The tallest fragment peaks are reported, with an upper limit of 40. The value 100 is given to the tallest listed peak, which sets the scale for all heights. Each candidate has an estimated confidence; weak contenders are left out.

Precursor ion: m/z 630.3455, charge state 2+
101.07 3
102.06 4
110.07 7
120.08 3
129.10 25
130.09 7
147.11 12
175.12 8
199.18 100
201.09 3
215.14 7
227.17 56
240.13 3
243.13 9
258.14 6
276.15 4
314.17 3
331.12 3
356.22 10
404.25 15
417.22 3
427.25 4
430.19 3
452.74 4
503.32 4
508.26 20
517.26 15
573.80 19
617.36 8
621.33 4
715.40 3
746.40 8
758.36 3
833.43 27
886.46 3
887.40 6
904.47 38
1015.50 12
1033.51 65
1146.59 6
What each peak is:
| m/z | ion |
|---|---|
| 147.11 | y1 +K |
| 276.15 | y2 +E |
| 404.25 | y3 +K |
| 503.32 | y4 +V |
| 617.36 | y5 +N |
| 746.40 | y6 +E |
| 833.43 | y7 +S |
| 417.22 | y7^2 |
| 904.47 | y8 +A |
| 452.74 | y8^2 |
| 1033.51 | y9 +E |
| 517.26 | y9^2 |
| 1146.59 | y10 +L |
| 573.80 | y10^2 |
| 227.17 | b2 +LL |
| 356.22 | b3 +E |
| 427.25 | b4 +A |
| 129.10 | y1-H2O |
| 130.09 | y1-NH3 |
| 258.14 | y2-H2O |
| 886.46 | y8-H2O |
| 1015.50 | y9-H2O |
| 508.26 | y9-H2O^2 |
| 199.18 | a2 |
| 621.33 | prec-H2O^2 |
| 201.09 | int(EA) |
| 215.14 | int(LE-CO) |
| 243.13 | int(LE) |
| 314.17 | int(LEA) |
| 331.12 | int(SEN) |
| 430.19 | int(SENV) |
| 102.06 | imm E |
Sequence: LLEASENVKEK
Confidence: high
Formula: C54H94N14O20; Calculated mass: 1258.6769 Da; Intensity explained: 93%; Backbone bonds with an ion: 10 of 10; Protein match: MYCBP-associated protein (MYCBPAP, Q8TBZ2); Protein positions: 60-70; Species: Homo sapiens; Neutral mass: 1258.676 Da

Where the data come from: The analysed material came from Homo sapiens. Recorded for this sample: material: ejaculated spermatozoa. Enzyme used for proteolysis: trypsin. Method used for fragmentation: HCD.